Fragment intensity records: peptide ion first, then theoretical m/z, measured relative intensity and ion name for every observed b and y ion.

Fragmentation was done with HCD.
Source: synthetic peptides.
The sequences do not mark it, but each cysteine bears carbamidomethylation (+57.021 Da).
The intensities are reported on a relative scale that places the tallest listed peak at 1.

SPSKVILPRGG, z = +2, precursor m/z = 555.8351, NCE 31
185.092 (0.230)[b2]  272.124 (0.110)[b3]  386.215 (0.250)[y4]  400.219 (0.220)[b4]  420.277 (0.150)[y8++]
463.793 (0.170)[y9++]  489.808 (0.040)[b9++]  499.287 (0.590)[b5]  512.319 (0.220)[y10++]  612.372 (1.000)[b6]
711.451 (0.760)[y7]  725.456 (0.090)[b7]  839.546 (0.120)[y8]  926.578 (0.230)[y9]

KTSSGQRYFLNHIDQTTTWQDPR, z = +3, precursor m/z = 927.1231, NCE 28
175.119 (0.045)[y1]  272.172 (1.000)[y2]  701.337 (0.023)[y5]  710.360 (0.114)[b12++]  749.358 (0.023)[y12++]
766.902 (0.057)[b13++]  802.384 (0.023)[y6]  824.416 (0.068)[b14++]  888.445 (0.023)[b15++]  903.432 (0.034)[y7]
989.492 (0.011)[b17++]  1004.480 (0.034)[y8]  1040.016 (0.011)[b18++]  1132.538 (0.023)[y9]  1247.565 (0.068)[y10]
1254.599 (0.080)[b21++]  1282.654 (0.011)[b11]

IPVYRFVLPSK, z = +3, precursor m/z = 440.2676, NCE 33
147.113 (0.340)[y1]  211.144 (0.080)[b2]  234.145 (0.260)[y2]  331.198 (1.000)[y3]  388.726 (0.020)[b6++]
438.261 (0.230)[b7++]  444.282 (0.150)[y4]  505.295 (0.450)[y8++]  554.829 (0.610)[y9++]  603.356 (0.780)[y10++]
690.419 (0.020)[y6]  776.445 (0.020)[b6]  875.514 (0.860)[b7]  1009.583 (0.090)[y8]  1108.651 (0.040)[y9]

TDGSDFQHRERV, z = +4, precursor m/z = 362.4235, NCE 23
217.082 (0.130)[b2]  280.169 (0.060)[y4++]  324.510 (0.140)[y7+++]  348.699 (0.270)[y5++]  362.853 (0.150)[y8+++]
391.863 (0.350)[y9+++]  410.871 (0.430)[y10+++]  412.728 (0.330)[y6++]  449.213 (0.260)[y11+++]  486.262 (0.620)[y7++]
543.776 (1.000)[y8++]  587.292 (0.630)[y9++]  615.802 (0.320)[y10++]

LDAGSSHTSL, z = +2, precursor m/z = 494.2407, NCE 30
110.071 (0.040)[imm. H]  132.102 (0.150)[y1]  219.134 (0.050)[y2]  229.118 (1.000)[b2]  300.155 (0.090)[b3]
457.241 (0.110)[y4]  544.273 (0.090)[y5]  631.305 (0.140)[y6]  688.326 (0.330)[y7]  759.363 (0.800)[y8]
856.380 (0.130)[b9]  874.390 (0.580)[y9]